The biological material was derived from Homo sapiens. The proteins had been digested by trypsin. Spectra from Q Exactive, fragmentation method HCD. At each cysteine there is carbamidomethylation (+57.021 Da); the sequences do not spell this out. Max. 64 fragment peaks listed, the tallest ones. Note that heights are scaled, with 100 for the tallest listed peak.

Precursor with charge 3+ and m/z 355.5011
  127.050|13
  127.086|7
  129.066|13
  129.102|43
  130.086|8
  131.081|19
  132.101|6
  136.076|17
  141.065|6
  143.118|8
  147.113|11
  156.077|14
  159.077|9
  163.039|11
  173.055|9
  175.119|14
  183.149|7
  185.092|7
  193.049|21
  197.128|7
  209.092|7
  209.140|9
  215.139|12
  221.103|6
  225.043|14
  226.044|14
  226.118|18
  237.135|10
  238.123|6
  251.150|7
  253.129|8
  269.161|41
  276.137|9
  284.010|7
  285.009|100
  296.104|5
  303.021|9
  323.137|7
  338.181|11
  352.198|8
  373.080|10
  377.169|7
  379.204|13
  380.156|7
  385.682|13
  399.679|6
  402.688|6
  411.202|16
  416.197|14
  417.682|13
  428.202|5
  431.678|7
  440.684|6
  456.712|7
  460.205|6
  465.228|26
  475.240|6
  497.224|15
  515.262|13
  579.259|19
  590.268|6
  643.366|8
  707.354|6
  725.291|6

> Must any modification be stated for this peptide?
Yes, namely oxidation on M7.

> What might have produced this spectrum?
AGDNKYM[Oxidation]HL (0.99)

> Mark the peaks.
132.101: y1; 269.161: y2; 416.197: y3; 579.259: y4; 707.354: y5; 411.202: y6^2+; 497.224: y8^2+; 129.066: b2; 251.150: y2-H2O; 352.198: y3-CH4SO; 515.262: y4-CH4SO; 379.204: y6-CH4SO^2+; 402.688: y6-NH3^2+; 460.205: y7-NH3^2+; 465.228: y8-CH4SO^2+; 136.076: immonium Y